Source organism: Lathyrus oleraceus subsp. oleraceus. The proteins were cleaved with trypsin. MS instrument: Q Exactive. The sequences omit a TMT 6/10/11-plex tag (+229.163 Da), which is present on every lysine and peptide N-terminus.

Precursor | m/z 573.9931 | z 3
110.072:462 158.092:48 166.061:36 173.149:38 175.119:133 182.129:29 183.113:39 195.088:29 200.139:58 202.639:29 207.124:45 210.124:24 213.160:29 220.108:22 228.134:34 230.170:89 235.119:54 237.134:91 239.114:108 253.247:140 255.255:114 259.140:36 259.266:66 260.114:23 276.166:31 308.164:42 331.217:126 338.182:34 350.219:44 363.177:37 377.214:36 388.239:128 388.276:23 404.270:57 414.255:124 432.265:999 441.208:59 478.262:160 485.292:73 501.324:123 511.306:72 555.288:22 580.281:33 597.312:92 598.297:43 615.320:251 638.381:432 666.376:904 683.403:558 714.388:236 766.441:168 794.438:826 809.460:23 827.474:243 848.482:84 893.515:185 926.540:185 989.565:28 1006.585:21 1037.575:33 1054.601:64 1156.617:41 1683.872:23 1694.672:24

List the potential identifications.
TTPHQVLVHTTTR, secure, 99%

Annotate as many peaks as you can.
432.265 b2, 666.376 b4, 794.438 b5, 110.072 immonium H, 638.381 a4, 615.320 y5, 827.474 y7, 714.388 y6, 926.540 y8, 766.441 a5, 478.262 y4, 175.119 y1, 331.217 b1, 414.255 b2-H2O, 501.324 a3, 239.114 internal-HT, 597.312 y5-H2O, 237.134 internal-VH, 230.170 cleaved tag, 511.306 b3-H2O, 1054.601 y9, 441.208 internal-HTTT, 200.139 internal-QV-CO, 404.270 a2, 235.119 internal-PH, 158.092 y1-NH3, 207.124 internal-PH-CO, 350.219 internal-LVH, 598.297 y5-NH3, 308.164 y5(2+), 363.177 internal-PHQ, 377.214 y3, 259.140 y2-NH3, 338.182 internal-VHT, 228.134 internal-QV, 1037.575 y9-NH3, 276.166 y2, 213.160 internal-VL, 989.565 b7-NH3, 809.460 y7-H2O, 1006.585 b7

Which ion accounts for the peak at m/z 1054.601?
You are looking at y9 at m/z 1054.601, which corresponds to the last 9 residues (QVLVHTTTR), charge 1+.